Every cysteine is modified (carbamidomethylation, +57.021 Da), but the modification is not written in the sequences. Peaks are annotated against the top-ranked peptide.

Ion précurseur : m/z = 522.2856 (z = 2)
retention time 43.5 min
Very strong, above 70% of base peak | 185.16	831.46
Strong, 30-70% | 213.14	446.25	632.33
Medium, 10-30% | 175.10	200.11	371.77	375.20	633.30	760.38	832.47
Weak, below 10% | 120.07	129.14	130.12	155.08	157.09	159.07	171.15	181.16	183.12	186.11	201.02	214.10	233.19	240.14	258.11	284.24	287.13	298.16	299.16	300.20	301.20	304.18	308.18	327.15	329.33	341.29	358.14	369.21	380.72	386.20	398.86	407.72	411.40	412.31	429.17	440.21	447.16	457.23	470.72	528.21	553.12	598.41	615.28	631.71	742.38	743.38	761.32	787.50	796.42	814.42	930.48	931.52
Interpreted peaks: [(157.09, "y1-H2O"), (159.07, "imm W"), (175.10, "y1"), (185.16, "a2"), (213.14, "b2"), (284.24, "b3"), (287.13, "y2-NH3"), (304.18, "y2"), (358.14, "y3-NH3"), (371.77, "y6-H2O++"), (375.20, "y3"), (412.31, "b4"), (429.17, "y4-NH3"), (446.25, "y4"), (447.16, "y4 M+1"), (598.41, "b5"), (615.28, "y5-NH3"), (632.33, "y5"), (633.30, "y5 M+1"), (742.38, "y6-H2O"), (743.38, "y6-NH3"), (760.38, "y6"), (761.32, "y6 M+1"), (814.42, "y7-NH3"), (831.46, "y7"), (832.47, "y7 M+1"), (930.48, "y8"), (931.52, "y8 M+1")]
Candidates, best first:
1. LVAQWAAER, probability 99%
Mods: none
Molecular formula: C47H74N14O13
Matched intensity: 82%
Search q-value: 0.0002
Observed mass: 1042.557 Da
Stretches of unproven order: none

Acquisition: The study's record names Rhizobium sp. Leaf68 and Sphingomonas sp. Leaf257. Protease: trypsin. Acquisition: HCD on Orbitrap Fusion. Fragments were measured at unit resolution, so match them within 0.5 m/z.